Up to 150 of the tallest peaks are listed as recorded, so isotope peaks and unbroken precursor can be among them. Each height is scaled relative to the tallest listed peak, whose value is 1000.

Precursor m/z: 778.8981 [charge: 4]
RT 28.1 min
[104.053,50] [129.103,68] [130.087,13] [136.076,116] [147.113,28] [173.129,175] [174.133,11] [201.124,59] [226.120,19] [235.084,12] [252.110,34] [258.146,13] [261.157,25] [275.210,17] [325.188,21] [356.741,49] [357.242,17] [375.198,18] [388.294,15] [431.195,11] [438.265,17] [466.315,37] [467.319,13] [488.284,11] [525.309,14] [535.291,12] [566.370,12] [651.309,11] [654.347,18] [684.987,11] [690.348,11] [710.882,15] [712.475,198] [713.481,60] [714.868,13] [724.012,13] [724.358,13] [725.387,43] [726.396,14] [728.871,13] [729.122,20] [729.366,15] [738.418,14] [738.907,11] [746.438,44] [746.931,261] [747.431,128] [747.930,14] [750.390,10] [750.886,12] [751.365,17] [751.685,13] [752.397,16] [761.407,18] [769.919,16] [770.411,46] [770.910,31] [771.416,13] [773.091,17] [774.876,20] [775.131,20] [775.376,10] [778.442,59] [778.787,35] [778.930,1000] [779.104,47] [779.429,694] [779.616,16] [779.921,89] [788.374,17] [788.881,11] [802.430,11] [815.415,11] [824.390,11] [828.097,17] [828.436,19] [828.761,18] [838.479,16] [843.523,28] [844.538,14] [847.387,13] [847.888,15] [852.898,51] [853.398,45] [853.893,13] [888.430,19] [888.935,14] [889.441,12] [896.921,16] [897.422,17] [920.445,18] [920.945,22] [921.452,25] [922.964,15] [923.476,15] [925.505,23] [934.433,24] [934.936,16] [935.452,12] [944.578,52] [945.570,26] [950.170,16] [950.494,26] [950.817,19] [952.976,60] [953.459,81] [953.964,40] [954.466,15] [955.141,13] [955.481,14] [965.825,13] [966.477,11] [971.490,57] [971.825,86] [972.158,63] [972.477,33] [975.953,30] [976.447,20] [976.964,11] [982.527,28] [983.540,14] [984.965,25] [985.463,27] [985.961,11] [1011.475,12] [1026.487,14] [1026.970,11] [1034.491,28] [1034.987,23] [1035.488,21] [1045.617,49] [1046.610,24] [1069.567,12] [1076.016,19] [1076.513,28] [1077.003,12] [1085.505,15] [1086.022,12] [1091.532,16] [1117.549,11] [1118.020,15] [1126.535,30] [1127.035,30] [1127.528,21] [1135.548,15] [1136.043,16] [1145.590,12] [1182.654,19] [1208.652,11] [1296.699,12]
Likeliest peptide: SLGPFEPHRLHLDEM(ox)EYTTMPQVLKK (confidence 99%)
Chemical formula: C139H218N36O41S2; Mass error: +3.6 ppm; Bond coverage: 12 of 25; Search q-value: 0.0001; Protein: Fructose-1,6-bisphosphate aldolase/phosphatase (fbp, A0A1M6EZI1)
Annotated peaks: y1 at 147.11, y2 at 275.21, y3 at 388.29, y6 at 712.48, y6^2 at 356.74, y7 at 843.52, y8 at 944.58, y9 at 1045.62, y20^3 at 828.10, y24^3 at 971.49, y24^4 at 728.87, b2 at 201.12, b3 at 258.15, b13^2 at 750.39, b15^2 at 888.43, b17^2 at 1034.49, b19^2 at 1135.55, y1-18 at 129.10, y1-17 at 130.09, b18-18^2 at 1076.02, b18-17^2 at 1076.51, b19-18^2 at 1126.54, a2 at 173.13, internal-PQV at 325.19, internal-GPFE at 431.20, internal-PQVLK at 566.37, Imm-M at 104.05, Imm-Y at 136.08, a2+i at 174.13, y6^2+i at 357.24, y6+i at 713.48, y24^4+i at 729.12, y24^4+2i at 729.37, b13^2+i at 750.89, y20^3+i at 828.44, b15^2+i at 888.94, b15^2+2i at 889.44, y24^3+i at 971.83, y24^3+2i at 972.16, b17^2+i at 1034.99, b17^2+2i at 1035.49, b19-18^2+i at 1127.04, b19-18^2+2i at 1127.53, b19^2+i at 1136.04
Another precursor seems to contribute: RLPVPMM(ox)NILNGGK (2+, m/z 778.43): y3 at 261.16, y4 at 375.20, b4 at 466.32, y5 at 488.28

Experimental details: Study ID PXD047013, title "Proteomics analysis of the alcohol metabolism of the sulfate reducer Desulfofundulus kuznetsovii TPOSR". Sample: Desulfofundulus sp. TPOSR. The study asks which enzymes a newly isolated thermophilic sulfate reducer uses to oxidise methanol, since its methyl transferase operon is incomplete. Cells were grown with sulfate and methanol, ethanol or lactate as electron donor, in medium with or without cobalt and vitamin B12, and whole-cell proteomes were compared by label-free quantification. Experimental condition: strain: TPOSR (DSM 110707); genome: GCF_011393055.1; material: cells; treatment: lactate (20 mM) as electron donor; time: mid-exponential phase. Enzymatic digestion was performed using trypsin. MS/MS on Orbitrap Exploris 480, fragmentation by HCD.